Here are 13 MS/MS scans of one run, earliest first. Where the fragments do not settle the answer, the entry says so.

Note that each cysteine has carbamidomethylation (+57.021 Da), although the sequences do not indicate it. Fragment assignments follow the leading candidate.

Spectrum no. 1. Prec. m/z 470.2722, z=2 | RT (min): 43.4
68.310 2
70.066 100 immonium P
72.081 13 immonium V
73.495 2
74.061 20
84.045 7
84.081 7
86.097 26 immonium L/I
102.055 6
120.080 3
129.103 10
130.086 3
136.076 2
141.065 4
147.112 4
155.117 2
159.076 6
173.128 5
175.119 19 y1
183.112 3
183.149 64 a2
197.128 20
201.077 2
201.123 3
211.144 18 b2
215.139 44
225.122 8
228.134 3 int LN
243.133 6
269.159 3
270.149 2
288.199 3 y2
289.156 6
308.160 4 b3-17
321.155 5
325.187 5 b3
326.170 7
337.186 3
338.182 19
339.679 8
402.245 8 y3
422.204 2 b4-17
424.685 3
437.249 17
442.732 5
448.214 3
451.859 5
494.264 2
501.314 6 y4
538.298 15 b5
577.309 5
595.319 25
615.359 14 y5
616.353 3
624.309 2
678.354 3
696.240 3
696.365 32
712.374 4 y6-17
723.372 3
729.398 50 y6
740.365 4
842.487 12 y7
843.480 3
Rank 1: PLNNVNIR
Estimated probability: 99%

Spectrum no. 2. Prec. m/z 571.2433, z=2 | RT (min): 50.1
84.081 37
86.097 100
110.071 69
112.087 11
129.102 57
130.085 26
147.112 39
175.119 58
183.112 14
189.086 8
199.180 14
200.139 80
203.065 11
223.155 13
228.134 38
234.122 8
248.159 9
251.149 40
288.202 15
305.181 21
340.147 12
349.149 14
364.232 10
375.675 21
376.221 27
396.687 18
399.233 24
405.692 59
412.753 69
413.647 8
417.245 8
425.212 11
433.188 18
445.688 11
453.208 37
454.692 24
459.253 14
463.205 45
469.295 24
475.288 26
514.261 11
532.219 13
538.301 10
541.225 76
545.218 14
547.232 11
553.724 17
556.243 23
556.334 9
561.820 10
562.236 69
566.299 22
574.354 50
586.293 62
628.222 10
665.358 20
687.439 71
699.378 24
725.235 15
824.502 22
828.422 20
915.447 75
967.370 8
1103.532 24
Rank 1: no reliable match

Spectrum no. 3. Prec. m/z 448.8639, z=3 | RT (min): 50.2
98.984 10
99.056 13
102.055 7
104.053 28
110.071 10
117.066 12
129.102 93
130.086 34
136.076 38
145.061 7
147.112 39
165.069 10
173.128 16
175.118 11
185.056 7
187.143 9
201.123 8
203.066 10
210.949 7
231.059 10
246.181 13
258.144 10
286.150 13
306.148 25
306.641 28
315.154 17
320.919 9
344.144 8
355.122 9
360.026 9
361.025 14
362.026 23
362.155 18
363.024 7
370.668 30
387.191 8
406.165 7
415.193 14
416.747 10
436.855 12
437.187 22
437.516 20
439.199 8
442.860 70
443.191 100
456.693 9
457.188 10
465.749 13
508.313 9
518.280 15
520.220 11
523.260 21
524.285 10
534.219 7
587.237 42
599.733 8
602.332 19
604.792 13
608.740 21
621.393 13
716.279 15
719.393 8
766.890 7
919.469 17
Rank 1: no peptide assigned

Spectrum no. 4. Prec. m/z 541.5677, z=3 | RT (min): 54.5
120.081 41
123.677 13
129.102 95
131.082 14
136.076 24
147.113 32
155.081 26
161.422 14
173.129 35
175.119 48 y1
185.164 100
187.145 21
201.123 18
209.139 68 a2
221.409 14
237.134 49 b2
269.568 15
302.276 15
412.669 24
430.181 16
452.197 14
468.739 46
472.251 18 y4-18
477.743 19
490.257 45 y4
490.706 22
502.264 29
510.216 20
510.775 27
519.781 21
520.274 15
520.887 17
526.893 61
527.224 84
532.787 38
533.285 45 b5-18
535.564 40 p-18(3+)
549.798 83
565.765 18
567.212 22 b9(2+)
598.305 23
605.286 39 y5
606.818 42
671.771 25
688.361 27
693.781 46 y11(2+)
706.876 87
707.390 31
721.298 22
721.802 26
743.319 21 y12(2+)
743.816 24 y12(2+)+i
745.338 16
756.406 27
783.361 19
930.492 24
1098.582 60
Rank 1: HVTVNWQDDEVSR and a calcium ion in place of two protons (+37.947 Da), position not fixed by the fragments
Estimated probability: 40%

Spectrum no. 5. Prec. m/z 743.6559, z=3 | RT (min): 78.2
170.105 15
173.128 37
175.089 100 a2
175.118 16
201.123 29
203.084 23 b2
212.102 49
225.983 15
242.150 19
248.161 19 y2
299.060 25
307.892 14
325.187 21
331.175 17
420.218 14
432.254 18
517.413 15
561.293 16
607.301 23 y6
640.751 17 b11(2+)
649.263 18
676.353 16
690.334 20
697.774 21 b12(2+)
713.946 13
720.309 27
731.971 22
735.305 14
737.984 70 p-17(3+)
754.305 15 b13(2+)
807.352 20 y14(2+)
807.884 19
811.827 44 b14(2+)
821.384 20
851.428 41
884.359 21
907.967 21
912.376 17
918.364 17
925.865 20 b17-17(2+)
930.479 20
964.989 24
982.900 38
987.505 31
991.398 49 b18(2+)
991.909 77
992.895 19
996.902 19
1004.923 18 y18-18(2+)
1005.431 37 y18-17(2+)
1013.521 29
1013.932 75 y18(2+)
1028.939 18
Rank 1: AMGENIFHVNENIDSGTNTK with a calcium ion in place of two protons (+37.947 Da) (unlocalised)
Estimated probability: 40%

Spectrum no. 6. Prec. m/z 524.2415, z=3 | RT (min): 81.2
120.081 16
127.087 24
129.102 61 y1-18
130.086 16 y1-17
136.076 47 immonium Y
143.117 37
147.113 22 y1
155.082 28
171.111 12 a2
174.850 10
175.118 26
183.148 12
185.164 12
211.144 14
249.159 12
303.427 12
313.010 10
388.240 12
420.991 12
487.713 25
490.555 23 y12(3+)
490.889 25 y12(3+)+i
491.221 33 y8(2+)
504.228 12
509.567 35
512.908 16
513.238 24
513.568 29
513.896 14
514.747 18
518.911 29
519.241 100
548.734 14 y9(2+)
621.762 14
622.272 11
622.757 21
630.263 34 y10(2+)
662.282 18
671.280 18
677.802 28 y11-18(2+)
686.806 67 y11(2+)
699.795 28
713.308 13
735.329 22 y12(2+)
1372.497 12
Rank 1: TPLYDVYKEYGGK, carrying a calcium ion in place of two protons (+37.947 Da) at an undetermined site
Estimated probability: 90%

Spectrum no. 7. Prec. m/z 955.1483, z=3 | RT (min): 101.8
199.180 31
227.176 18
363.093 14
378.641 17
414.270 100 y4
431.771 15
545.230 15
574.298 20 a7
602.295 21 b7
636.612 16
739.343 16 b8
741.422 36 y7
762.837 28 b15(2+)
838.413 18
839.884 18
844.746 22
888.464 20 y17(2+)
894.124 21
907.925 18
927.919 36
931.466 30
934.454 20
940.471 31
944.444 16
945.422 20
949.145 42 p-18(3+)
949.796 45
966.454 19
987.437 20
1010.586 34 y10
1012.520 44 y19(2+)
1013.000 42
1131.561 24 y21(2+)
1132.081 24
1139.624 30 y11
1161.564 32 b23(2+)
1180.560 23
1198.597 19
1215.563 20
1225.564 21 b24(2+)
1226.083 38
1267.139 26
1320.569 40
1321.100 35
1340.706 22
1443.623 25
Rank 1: SPFGGGVHTPELHADSLEGLVAQQPGLK, carrying a sodium ion in place of a proton (+21.982 Da) at an undetermined site
Estimated probability: 40%

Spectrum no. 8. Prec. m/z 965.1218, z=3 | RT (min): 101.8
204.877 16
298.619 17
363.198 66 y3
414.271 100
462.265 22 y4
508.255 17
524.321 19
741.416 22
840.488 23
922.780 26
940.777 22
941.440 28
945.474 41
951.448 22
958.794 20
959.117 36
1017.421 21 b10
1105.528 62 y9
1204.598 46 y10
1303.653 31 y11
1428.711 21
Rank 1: VDM(+15.99)ENAGANVVDEEVVVCQNQLVTSR picked at isotope +2
Estimated probability: 60%

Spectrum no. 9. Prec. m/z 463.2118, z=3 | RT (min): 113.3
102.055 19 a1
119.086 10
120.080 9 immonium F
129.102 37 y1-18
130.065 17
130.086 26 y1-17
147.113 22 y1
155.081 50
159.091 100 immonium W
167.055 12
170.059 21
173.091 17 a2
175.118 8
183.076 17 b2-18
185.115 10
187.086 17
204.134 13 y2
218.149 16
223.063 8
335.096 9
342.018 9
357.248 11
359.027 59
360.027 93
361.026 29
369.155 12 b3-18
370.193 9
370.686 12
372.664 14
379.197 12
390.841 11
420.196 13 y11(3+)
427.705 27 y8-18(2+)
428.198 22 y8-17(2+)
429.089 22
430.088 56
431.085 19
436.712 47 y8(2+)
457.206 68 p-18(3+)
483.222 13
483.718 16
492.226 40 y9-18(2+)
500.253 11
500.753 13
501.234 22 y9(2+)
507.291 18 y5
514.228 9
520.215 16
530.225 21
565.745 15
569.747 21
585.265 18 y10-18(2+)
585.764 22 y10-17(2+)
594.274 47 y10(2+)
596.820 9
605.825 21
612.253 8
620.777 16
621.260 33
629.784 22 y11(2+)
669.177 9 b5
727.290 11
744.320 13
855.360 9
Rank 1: EAWEDVIGFVGK + a calcium ion in place of two protons (+37.947 Da) (site open)
Estimated probability: 90%

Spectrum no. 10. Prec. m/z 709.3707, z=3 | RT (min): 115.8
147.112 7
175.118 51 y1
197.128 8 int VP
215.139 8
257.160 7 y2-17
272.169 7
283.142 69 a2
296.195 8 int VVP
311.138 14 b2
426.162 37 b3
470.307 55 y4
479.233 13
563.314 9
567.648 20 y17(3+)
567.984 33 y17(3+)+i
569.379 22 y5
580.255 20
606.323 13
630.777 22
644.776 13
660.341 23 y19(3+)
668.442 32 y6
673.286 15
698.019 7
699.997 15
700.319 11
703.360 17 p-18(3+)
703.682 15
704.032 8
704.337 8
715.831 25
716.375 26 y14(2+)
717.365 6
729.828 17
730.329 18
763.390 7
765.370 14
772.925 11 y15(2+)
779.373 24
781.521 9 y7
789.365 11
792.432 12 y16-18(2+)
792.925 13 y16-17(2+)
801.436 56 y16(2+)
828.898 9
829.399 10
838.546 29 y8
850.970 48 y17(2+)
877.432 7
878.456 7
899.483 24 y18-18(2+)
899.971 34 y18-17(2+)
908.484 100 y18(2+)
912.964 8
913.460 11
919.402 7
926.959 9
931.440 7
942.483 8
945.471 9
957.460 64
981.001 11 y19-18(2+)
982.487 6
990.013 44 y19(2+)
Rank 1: FYDVGIAVAANEGLVVPVVR with a calcium ion in place of two protons (+37.947 Da) (unlocalised)
Estimated probability: 90%

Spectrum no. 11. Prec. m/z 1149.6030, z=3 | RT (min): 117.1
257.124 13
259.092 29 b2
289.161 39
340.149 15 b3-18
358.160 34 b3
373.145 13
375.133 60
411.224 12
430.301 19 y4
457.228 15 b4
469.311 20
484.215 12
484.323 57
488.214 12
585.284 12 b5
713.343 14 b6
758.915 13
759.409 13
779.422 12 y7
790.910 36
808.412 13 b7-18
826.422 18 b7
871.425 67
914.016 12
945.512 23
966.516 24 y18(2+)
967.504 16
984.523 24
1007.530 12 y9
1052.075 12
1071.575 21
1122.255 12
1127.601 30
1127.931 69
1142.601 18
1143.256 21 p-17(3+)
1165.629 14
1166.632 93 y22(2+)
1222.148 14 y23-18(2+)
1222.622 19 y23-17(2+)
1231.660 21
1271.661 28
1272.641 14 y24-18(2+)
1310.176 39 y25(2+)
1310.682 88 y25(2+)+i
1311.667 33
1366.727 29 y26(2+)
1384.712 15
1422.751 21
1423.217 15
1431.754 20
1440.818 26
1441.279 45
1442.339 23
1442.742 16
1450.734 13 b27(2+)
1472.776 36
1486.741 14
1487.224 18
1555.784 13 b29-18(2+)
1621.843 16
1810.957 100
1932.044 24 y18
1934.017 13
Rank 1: EEVVQQLGTEPGFVGPVEVSKEVEVYADLAVK picked at isotope +2
Estimated probability: 90%

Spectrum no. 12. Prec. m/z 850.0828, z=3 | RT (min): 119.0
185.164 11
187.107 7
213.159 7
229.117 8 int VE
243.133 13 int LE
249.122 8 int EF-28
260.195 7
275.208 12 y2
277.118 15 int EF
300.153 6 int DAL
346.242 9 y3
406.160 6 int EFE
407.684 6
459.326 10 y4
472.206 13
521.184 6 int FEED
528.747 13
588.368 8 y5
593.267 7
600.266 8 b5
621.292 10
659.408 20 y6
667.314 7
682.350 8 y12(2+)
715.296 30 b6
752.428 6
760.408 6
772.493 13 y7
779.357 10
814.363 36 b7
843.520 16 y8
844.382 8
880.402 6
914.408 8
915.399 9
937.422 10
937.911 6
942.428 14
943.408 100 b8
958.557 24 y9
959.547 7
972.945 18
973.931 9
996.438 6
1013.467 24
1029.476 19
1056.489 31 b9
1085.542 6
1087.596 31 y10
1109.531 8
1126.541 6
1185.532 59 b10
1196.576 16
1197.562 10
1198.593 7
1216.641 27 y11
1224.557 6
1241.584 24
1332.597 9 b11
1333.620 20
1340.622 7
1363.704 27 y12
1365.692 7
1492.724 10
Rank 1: M(+15.99)LELD(-18.01)DVELEFEEDALAEIAKK
Estimated probability: 40%
Other possibilities: M(+15.99)LE(-18.01)LDDVELEFEEDALAEIAKK, 30%; M(+15.99)LELDD(-18.01)VELEFEEDALAEIAKK, 15%
Too few site-determining ions to place the modification firmly.

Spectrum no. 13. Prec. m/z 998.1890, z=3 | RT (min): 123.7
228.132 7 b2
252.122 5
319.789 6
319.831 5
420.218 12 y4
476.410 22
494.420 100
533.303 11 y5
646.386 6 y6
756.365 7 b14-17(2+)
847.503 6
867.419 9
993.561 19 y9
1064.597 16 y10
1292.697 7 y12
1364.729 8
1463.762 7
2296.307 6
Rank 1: NIVGTHTPYTLDDTVADLAFSLILSSAR picked at isotope +2
Estimated probability: 90%

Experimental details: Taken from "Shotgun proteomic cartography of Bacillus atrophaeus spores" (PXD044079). Sample organism: Bacillus atrophaeus ATCC 9372. Digestion of the proteins employed trypsin. The instrument was Q Exactive HF.